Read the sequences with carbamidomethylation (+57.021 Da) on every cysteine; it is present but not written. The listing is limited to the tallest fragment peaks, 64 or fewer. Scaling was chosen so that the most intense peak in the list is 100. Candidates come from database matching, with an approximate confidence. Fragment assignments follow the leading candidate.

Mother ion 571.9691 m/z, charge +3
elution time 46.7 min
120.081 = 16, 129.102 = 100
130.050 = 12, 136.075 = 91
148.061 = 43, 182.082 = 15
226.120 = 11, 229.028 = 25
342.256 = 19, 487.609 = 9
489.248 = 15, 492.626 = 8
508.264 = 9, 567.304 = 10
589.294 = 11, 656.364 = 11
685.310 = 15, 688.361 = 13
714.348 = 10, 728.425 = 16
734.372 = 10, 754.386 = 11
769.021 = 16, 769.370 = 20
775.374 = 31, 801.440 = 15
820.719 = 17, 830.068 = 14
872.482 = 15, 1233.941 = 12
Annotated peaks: y1 +E = 148.061; y5 = 589.294; y6 +V = 688.361; y7 +L = 801.440; y8 +A = 872.482; b4 = 489.248; b6 +PQ = 714.348; y1-H2O = 130.050; b2-NH3 = 226.120
Sequence: KNM[+15.9949]VPQQALVIRN[+0.9840]GE
P(correct): 95%
Molecular formula: C72H124N22O24S
Calculated mass: 1712.8880 Da
Error: -1.4 ppm
Matched intensity: 23%
Bond coverage: 7 of 14
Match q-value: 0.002
Source protein: Sodium/potassium-transporting ATPase subunit alpha-1 (ATP1A1, P05023)
Residues: 162-176
Organism: Homo sapiens
Residues whose order the peaks leave open: K1-V4, P5-Q6, I11-G14

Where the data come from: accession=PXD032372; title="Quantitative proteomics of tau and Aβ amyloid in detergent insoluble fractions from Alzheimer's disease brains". Biological source: Homo sapiens. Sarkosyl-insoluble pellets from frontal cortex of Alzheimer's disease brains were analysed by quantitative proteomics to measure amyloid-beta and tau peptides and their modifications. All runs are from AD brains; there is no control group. Recorded for this sample: material: frontal cortex; clinical group: Alzheimer's disease. Digestion protease: Lys-N. Mass spectrometer Orbitrap Eclipse, fragmentation HCD.